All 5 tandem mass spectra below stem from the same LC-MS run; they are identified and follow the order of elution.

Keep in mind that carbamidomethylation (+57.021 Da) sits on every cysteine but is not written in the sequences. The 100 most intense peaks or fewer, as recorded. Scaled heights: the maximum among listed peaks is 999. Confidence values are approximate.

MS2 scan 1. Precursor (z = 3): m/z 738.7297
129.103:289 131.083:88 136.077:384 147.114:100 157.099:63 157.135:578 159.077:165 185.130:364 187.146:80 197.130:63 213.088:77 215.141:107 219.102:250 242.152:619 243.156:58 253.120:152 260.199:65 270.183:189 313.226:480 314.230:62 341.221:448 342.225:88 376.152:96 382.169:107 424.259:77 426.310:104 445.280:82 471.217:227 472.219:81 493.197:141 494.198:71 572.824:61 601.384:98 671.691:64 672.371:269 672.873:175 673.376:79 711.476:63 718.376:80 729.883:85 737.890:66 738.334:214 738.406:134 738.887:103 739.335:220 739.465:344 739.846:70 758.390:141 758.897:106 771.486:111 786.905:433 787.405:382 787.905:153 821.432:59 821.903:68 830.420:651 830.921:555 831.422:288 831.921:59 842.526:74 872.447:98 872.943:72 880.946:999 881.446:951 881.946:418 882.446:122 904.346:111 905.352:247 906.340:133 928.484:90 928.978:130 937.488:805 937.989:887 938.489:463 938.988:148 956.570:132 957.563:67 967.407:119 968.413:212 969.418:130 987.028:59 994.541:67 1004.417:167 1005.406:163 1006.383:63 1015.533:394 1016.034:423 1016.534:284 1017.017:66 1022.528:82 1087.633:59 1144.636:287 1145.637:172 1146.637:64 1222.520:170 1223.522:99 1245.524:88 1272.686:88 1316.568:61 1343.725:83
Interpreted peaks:
- 956.570: y9
- 1144.636: y11
- 572.824: y11^2+
- 1272.686: y12
- 1343.725: y13
- 672.371: y13^2+
- 729.883: y14^2+
- 758.390: y15^2+
- 786.905: y16^2+
- 830.420: y17^2+
- 880.946: y18^2+
- 937.488: y19^2+
- 987.028: y20^2+
- 1015.533: y21^2+
- 185.130: b2
- 242.152: b3
- 341.221: b4
- 821.903: y17-17^2+
- 928.484: y19-18^2+
- 928.978: y19-17^2+
- 157.135: a2
- 313.226: a4
- 129.103: int(GV-28)
- 157.099: int(GV)
- 187.146: int(LT-28)
- 197.130: int(LT-18)
- 215.141: int(LT)
- 270.183: int(IGV)
- 243.156: b3 isotope
- 314.230: a4 isotope
- 342.225: b4 isotope
- 672.873: y13^2+ isotope
- 673.376: y13^2+ 2nd isotope
- 758.897: y15^2+ isotope
- 787.405: y16^2+ isotope
- 787.905: y16^2+ 2nd isotope
- 830.921: y17^2+ isotope
- 831.422: y17^2+ 2nd isotope
- 831.921: y17^2+ 3rd isotope
- 881.446: y18^2+ isotope
- 881.946: y18^2+ 2nd isotope
- 882.446: y18^2+ 3rd isotope
- 937.989: y19^2+ isotope
- 938.489: y19^2+ 2nd isotope
- 938.988: y19^2+ 3rd isotope
- 1016.034: y21^2+ isotope
- 1016.534: y21^2+ 2nd isotope
- 1145.637: y11 isotope
- 1146.637: y11 2nd isotope
First choice: AIGVLTSGGDAQGMN(+0.98)AAVRAVVR, 99%
Bond coverage: 12 of 22
Source protein: ATP-dependent 6-phosphofructokinase, platelet type (PFKP, Q01813)
Residues the ladder does not order: A1-I2, G13-M14, N15-R23

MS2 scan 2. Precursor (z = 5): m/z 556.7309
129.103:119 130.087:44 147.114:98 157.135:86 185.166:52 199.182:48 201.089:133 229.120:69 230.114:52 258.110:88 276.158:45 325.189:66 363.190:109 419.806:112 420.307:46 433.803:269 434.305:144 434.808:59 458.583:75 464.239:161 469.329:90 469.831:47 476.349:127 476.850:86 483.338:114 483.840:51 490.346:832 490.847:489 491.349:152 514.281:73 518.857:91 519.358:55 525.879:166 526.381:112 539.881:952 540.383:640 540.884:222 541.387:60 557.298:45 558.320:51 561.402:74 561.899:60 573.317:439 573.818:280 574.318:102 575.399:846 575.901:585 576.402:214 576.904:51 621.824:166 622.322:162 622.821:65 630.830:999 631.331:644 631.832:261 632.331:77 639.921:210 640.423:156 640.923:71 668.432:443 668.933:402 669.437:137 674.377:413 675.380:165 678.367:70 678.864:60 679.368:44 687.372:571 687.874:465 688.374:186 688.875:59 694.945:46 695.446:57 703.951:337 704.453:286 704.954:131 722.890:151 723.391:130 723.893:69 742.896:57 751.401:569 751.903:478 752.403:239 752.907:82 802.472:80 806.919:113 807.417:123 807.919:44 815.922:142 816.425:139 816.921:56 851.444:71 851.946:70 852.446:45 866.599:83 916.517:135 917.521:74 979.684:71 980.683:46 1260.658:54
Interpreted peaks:
- 147.114: y1
- 276.158: y2
- 363.190: y3
- 464.239: y4
- 674.377: y6
- 802.472: y7
- 916.517: y8
- 573.317: y10^2+
- 1260.658: y11
- 630.830: y11^2+
- 687.372: y12^2+
- 458.583: y12^3+
- 722.890: y13^2+
- 751.401: y14^2+
- 815.922: y15^2+
- 851.444: y16^2+
- 129.103: b2^2+
- 866.599: b7
- 433.803: b7^2+
- 979.684: b8
- 490.346: b8^2+
- 539.881: b9^2+
- 575.399: b10^2+
- 639.921: b11^2+
- 668.432: b12^2+
- 703.951: b13^2+
- 130.087: y1-17
- 514.281: y9-17^2+
- 621.824: y11-18^2+
- 678.367: y12-18^2+
- 742.896: y14-17^2+
- 806.919: y15-18^2+
- 807.417: y15-17^2+
- 694.945: b13-18^2+
- 201.089: int(AE)
- 229.120: int(ID)
- 230.114: int(TQ)
- 258.110: int(AEG)
- 434.305: b7^2+ isotope
- 434.808: b7^2+ 2nd isotope
- 490.847: b8^2+ isotope
- 491.349: b8^2+ 2nd isotope
- 540.383: b9^2+ isotope
- 540.884: b9^2+ 2nd isotope
- 541.387: b9^2+ 3rd isotope
- 573.818: y10^2+ isotope
- 574.318: y10^2+ 2nd isotope
- 575.901: b10^2+ isotope
- 576.402: b10^2+ 2nd isotope
- 576.904: b10^2+ 3rd isotope
- 622.322: y11-18^2+ isotope
- 622.821: y11-18^2+ 2nd isotope
- 631.331: y11^2+ isotope
- 631.832: y11^2+ 2nd isotope
- 632.331: y11^2+ 3rd isotope
- 640.423: b11^2+ isotope
- 640.923: b11^2+ 2nd isotope
- 668.933: b12^2+ isotope
- 669.437: b12^2+ 2nd isotope
- 675.380: y6 isotope
- 678.864: y12-18^2+ isotope
- 679.368: y12-18^2+ 2nd isotope
- 687.874: y12^2+ isotope
- 688.374: y12^2+ 2nd isotope
- 688.875: y12^2+ 3rd isotope
- 695.446: b13-18^2+ isotope
- 704.453: b13^2+ isotope
- 704.954: b13^2+ 2nd isotope
- 723.391: y13^2+ isotope
- 723.893: y13^2+ 2nd isotope
- 751.903: y14^2+ isotope
- 752.403: y14^2+ 2nd isotope
- 752.907: y14^2+ 3rd isotope
- 807.919: y15-17^2+ isotope
- 816.425: y15^2+ isotope
- 816.921: y15^2+ 2nd isotope
- 851.946: y16^2+ isotope
- 852.446: y16^2+ 2nd isotope
- 917.521: y8 isotope
- 980.683: b8 isotope
First choice: KKRLNIIIVAEGAIDTQNKPITSEK, 99%
Bond coverage: 17 of 24
Source protein: ATP-dependent 6-phosphofructokinase, platelet type (PFKP, Q01813)
Residues the ladder does not order: R3-I7, T16-Q17, P20-I21

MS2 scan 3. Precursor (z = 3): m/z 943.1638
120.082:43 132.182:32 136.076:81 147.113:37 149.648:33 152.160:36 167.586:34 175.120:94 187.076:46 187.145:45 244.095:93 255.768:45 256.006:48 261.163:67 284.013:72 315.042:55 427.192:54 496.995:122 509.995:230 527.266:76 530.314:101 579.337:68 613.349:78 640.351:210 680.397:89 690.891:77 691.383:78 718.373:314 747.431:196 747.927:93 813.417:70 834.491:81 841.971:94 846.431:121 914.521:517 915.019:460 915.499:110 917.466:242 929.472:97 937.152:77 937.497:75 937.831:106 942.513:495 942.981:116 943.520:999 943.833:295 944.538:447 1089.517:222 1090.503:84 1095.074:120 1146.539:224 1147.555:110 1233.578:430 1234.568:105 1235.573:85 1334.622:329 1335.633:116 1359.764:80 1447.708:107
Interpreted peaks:
- 175.120: y1
- 530.314: y5
- 718.373: y7
- 846.431: y8
- 917.466: y9
- 1089.517: y11
- 1146.539: y12
- 1233.578: y13
- 1334.622: y14
- 1447.708: y15
- 261.163: b2
- 527.266: b4
- 640.351: b5
- 690.891: b14^2+
- 747.431: b15^2+
- 937.152: prec-18^3+
- 244.095: int(GDA)
- 120.082: F immonium
- 747.927: b15^2+ isotope
- 1335.633: y14 isotope
First choice: FLEHLSGAGKAIGVLTSGGDAQGMNAAVR, 90%
Bond coverage: 13 of 28
Source protein: ATP-dependent 6-phosphofructokinase, platelet type (PFKP, Q01813)
Residues the ladder does not order: F1-L2, E3-H4, S6-V14, G19-D20, G23-M24, N25-V28

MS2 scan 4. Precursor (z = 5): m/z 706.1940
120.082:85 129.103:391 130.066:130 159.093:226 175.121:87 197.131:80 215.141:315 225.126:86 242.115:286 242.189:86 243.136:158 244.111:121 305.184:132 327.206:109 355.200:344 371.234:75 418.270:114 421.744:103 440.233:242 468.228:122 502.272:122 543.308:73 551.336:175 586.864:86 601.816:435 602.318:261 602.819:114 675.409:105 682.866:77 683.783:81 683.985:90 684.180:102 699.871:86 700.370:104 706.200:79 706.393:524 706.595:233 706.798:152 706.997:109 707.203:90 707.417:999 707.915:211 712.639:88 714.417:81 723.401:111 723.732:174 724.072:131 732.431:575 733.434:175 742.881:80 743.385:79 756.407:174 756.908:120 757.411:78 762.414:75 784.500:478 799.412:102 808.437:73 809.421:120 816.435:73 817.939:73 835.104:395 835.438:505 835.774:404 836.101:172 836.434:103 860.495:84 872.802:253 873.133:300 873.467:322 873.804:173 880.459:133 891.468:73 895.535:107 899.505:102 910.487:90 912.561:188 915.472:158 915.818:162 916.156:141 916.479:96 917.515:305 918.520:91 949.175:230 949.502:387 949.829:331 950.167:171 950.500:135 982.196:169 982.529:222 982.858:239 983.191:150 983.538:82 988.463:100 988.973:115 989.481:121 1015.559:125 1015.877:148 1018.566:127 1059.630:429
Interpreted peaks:
- 175.121: y1
- 742.881: y14^2+
- 799.412: y15^2+
- 723.401: y20^3+
- 835.104: y23^3+
- 872.802: y24^3+
- 949.175: y26^3+
- 982.196: y27^3+
- 242.189: b2
- 371.234: b3
- 706.200: prec^5+
- 120.082: F immonium
- 723.732: y20^3+ isotope
- 724.072: y20^3+ 2nd isotope
- 743.385: y14^2+ isotope
- 835.438: y23^3+ isotope
- 835.774: y23^3+ 2nd isotope
- 836.101: y23^3+ 3rd isotope
- 873.133: y24^3+ isotope
- 873.467: y24^3+ 2nd isotope
- 873.804: y24^3+ 3rd isotope
- 949.502: y26^3+ isotope
- 949.829: y26^3+ 2nd isotope
- 950.167: y26^3+ 3rd isotope
- 982.529: y27^3+ isotope
- 982.858: y27^3+ 2nd isotope
- 983.191: y27^3+ 3rd isotope
First choice: IKELVVTQLGYDTRVTILGHVQRGGTPSAFDR, 90%
Bond coverage: 10 of 31
Source protein: ATP-dependent 6-phosphofructokinase, platelet type (PFKP, Q01813)
Residues the ladder does not order: I1-K2, L4-V5, T7-Q8, G10-D12, T13-I17, G19-D31

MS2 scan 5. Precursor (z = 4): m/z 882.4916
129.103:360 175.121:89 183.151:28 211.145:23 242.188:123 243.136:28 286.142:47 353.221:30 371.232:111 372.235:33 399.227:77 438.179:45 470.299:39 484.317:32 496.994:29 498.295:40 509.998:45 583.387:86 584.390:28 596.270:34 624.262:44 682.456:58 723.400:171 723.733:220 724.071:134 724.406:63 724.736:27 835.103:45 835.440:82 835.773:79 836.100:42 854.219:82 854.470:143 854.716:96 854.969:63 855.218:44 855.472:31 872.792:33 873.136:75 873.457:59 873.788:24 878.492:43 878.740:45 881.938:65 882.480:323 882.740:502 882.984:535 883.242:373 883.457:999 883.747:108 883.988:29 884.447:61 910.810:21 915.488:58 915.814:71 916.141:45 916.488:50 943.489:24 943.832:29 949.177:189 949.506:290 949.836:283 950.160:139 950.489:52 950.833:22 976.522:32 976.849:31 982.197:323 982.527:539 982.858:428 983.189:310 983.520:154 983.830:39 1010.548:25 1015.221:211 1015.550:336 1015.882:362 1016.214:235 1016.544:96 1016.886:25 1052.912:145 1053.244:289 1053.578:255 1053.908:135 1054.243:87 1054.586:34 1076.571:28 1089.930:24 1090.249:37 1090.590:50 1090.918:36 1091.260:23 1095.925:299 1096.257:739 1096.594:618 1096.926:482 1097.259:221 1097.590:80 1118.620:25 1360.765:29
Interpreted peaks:
- 175.121: y1
- 723.400: y20^3+
- 835.103: y23^3+
- 872.792: y24^3+
- 915.488: y25^3+
- 949.177: y26^3+
- 982.197: y27^3+
- 1015.221: y28^3+
- 1052.912: y29^3+
- 1095.925: y30^3+
- 854.219: y31^4+
- 242.188: b2
- 371.232: b3
- 484.317: b4
- 583.387: b5
- 682.456: b6
- 353.221: b3-18
- 243.136: int(EL)
- 286.142: int(TPS)
- 470.299: int(KELV)
- 372.235: b3 isotope
- 584.390: b5 isotope
- 723.733: y20^3+ isotope
- 724.071: y20^3+ 2nd isotope
- 724.406: y20^3+ 3rd isotope
- 835.440: y23^3+ isotope
- 835.773: y23^3+ 2nd isotope
- 836.100: y23^3+ 3rd isotope
- 854.470: y31^4+ isotope
- 854.716: y31^4+ 2nd isotope
- 854.969: y31^4+ 3rd isotope
- 949.506: y26^3+ isotope
- 949.836: y26^3+ 2nd isotope
- 982.527: y27^3+ isotope
- 982.858: y27^3+ 2nd isotope
- 983.189: y27^3+ 3rd isotope
- 1015.550: y28^3+ isotope
- 1015.882: y28^3+ 2nd isotope
- 1016.214: y28^3+ 3rd isotope
- 1053.244: y29^3+ isotope
- 1053.578: y29^3+ 2nd isotope
- 1053.908: y29^3+ 3rd isotope
- 1096.257: y30^3+ isotope
- 1096.594: y30^3+ 2nd isotope
- 1096.926: y30^3+ 3rd isotope
First choice: IKELVVTQLGYDTRVTILGHVQRGGTPSAFDR, 90%
Bond coverage: 11 of 31
Source protein: ATP-dependent 6-phosphofructokinase, platelet type (PFKP, Q01813)
Residues the ladder does not order: G10-D12, T13-D31

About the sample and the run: Sample from Homo sapiens. Cleavage enzyme: trypsin. For these spectra the fragmentation method was HCD.